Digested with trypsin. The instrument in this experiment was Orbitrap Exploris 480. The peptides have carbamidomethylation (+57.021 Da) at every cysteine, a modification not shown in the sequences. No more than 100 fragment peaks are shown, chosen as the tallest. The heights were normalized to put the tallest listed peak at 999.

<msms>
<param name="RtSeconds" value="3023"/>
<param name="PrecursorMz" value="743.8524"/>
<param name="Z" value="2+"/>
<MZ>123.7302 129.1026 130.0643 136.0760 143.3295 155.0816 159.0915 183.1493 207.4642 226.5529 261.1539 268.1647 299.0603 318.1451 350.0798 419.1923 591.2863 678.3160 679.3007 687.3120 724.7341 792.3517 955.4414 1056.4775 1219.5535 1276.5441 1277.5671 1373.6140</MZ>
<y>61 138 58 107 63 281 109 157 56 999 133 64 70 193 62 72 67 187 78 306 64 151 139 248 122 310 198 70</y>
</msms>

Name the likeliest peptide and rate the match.
1) IPGYTYNSSGWNK [99%]

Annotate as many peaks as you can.
y1-H2O 129.1026, Y immonium 136.0760, int(PG) 155.0816, W immonium 159.0915, a2 183.1493, y2 261.1539, b3 268.1647, int(PGY) 318.1451, int(PGYT) 419.1923, y5 591.2863, y6 678.3160, y12²⁺ 687.3120, y7 792.3517, y8 955.4414, y9 1056.4775, y10 1219.5535, y11 1276.5441, y12 1373.6140

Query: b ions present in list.
b3.

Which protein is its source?
Subtilisin-like serine protease (Ferpe_1165, H9UCM0), residues 412 to 424.

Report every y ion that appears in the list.
y2, y5, y6, y7, y8, y9, y10, y11 and y12.

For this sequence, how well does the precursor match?
The calculated m/z is 743.8517, so the error is +0.9 ppm.